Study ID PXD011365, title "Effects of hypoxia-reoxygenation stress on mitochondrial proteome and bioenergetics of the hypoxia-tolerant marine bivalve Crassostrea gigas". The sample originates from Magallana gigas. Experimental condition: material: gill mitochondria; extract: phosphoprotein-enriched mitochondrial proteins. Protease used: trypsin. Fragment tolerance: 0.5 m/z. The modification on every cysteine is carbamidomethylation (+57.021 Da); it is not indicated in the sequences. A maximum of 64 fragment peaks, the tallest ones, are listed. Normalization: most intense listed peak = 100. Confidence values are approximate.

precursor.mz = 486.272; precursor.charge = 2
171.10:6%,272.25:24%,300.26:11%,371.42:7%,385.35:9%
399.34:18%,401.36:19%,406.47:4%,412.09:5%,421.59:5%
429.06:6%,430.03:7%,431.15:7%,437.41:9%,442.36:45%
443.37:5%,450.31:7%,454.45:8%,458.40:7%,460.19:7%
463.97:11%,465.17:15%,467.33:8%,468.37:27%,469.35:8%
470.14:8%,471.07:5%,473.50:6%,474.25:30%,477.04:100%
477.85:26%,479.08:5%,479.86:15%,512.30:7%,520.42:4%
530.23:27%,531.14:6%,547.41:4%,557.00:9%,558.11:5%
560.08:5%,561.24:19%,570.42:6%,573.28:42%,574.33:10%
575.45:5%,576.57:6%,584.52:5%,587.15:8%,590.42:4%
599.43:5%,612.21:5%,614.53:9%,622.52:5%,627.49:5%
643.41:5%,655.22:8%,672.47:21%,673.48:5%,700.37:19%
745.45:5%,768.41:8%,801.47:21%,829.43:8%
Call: VAEVMGLPR [98%]
Modifications: none
Molecular formula: C42H74N12O12S
Stretches of unproven order: V1-A2, P8-R9
Ion assignments:
477.04 prec-H2O^2+
442.36 y4
573.28 y5
530.23 b5
272.25 y2 or a3
801.47 y7
672.47 y6
700.37 b7
401.36 y7^2+
399.34 b4
300.26 b3
574.33 y5 M+1
385.35 y3
512.30 b5-H2O
171.10 b2
531.14 b5 M+1
443.37 y4 M+1
673.48 y6 M+1